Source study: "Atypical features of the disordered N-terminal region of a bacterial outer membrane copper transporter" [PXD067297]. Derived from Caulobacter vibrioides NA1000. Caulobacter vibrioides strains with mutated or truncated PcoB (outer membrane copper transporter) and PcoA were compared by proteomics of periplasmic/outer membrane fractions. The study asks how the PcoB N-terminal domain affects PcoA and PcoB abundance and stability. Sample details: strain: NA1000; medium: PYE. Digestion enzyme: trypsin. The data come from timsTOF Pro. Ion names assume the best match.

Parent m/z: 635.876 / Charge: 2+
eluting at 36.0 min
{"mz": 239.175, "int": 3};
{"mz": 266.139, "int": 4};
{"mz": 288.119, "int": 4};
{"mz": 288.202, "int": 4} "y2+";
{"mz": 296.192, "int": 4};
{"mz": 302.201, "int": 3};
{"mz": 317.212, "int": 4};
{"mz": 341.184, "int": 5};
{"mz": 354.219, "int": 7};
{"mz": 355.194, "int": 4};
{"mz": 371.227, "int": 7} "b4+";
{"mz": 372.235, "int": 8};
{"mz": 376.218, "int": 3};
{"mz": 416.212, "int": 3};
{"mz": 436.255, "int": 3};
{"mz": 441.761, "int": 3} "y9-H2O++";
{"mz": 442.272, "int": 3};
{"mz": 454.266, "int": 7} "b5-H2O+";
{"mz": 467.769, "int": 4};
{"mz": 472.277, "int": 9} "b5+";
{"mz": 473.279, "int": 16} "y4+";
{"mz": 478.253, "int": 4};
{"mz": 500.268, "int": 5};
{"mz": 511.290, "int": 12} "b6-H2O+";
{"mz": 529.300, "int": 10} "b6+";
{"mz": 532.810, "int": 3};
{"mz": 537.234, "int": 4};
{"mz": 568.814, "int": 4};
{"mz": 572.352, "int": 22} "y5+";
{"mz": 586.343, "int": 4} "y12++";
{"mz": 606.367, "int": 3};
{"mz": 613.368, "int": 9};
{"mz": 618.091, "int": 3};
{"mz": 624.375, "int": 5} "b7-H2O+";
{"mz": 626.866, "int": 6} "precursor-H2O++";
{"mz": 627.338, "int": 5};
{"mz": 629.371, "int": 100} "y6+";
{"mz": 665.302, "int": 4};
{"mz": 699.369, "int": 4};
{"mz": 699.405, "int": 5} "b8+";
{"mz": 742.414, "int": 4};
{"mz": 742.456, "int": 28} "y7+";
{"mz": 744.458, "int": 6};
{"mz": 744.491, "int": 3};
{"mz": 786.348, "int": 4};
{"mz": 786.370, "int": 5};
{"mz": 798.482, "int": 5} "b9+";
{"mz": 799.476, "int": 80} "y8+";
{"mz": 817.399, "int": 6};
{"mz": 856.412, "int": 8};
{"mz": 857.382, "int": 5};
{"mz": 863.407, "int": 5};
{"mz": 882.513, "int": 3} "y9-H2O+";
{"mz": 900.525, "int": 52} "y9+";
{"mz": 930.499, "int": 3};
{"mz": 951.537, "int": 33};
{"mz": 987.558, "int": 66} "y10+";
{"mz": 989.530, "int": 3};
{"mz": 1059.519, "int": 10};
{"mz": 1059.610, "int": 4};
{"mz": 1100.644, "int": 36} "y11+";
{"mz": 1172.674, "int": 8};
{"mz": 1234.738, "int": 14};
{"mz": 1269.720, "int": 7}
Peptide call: VALSTGLGVGQIR (confidence 99%)
Molecular formula: C55H99N17O17
Theoretical neutral mass: 1269.7405 Da
Explained intensity: 67%
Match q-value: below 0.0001
Protein: beta-N-acetylhexosaminidase (CCNA_00456, A0A0H3C3S4)
Position in protein: 542-554
Taxon: Caulobacter vibrioides
Precursor neutral mass: 1269.737 Da